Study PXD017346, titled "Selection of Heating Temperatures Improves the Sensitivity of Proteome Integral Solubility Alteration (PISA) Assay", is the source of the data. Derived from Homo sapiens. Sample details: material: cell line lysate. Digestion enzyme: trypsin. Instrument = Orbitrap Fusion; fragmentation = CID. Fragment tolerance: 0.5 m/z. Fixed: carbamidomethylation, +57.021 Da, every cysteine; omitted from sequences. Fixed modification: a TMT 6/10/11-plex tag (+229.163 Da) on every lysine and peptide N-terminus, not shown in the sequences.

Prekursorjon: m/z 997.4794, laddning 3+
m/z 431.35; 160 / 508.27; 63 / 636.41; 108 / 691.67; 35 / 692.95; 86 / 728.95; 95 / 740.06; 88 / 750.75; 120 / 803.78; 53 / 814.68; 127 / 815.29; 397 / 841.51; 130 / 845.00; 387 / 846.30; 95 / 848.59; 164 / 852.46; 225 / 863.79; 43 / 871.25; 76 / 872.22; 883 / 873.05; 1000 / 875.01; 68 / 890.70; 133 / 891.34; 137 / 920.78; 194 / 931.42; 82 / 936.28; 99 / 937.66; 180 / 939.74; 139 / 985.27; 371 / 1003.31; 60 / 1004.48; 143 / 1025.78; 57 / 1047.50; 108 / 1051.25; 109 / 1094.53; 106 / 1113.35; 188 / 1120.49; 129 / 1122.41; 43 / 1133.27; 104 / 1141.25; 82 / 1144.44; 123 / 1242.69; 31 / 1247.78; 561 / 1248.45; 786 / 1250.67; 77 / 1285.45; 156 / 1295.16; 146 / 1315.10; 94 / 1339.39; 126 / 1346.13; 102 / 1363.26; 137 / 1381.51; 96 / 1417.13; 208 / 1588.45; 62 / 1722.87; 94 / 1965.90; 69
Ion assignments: b2 = 508.27; y9(2+) = 692.95; y10(2+) = 750.75; y12-H2O(2+) = 863.79; y12(2+) = 872.22; b6 = 890.70; b15-H2O(2+) = 985.27; y6 = 1004.48; y15(2+) = 1051.25; y16(2+) = 1094.53; y17(2+) = 1144.44; b9 = 1247.78
Peptide: DYPVVSIEDPFDQDDWGAWQK plus a sodium ion in place of a proton (+21.982 Da), site not determined (good)
Source protein: Alpha-enolase (ENO1, P06733); Position in protein: 286-306; Organism: Homo sapiens; Precursor neutral mass: 2989.416 Da